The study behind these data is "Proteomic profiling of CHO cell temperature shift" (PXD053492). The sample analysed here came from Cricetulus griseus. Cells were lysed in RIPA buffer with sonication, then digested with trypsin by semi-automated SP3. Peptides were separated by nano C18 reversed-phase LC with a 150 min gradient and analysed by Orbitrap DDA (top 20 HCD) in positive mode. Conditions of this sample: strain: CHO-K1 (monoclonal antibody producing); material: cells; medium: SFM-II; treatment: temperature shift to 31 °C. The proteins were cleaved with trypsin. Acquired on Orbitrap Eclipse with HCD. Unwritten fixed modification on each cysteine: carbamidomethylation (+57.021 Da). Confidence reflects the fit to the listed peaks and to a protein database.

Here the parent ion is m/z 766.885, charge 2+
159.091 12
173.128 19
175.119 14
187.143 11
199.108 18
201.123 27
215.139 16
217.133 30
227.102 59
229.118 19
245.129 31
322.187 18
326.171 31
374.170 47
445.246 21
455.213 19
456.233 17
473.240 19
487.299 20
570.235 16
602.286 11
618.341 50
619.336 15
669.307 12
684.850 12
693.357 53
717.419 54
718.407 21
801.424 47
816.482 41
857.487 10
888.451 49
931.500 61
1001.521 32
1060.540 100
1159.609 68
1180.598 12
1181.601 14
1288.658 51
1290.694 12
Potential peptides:
- FPEVEDVVMVNVR 99%
Modifications: none
Formula: C68H109N17O21S
Monoisotopic mass: 1531.7705 Da
Backbone bonds with an ion: 10 of 12
Protein: Eukaryotic translation initiation factor 2 subunit 1 (Eif2s1, G3H1M4)
Protein positions: 13-25
Protein's organism: Cricetulus griseus
Stretches of unproven order: V10-V12
Labelled peaks:
175.12	y(1)
199.11	internal-PE-CO
201.12	internal-EV-CO
217.13	a(2)
227.10	internal-PE
229.12	internal-EV
245.13	b(2)
326.17	internal-PEV
374.17	b(3)
445.25	a(4)
455.21	internal-PEVE
473.24	b(4)
487.30	y(4)
602.29	b(5)
618.34	y(5)
669.31	internal-PEVEDV
684.85	y(12)-NH3++
693.36	y(12)++
717.42	y(6)
816.48	y(7)
931.50	y(8)
1060.54	y(9)
1159.61	y(10)
1288.66	y(11)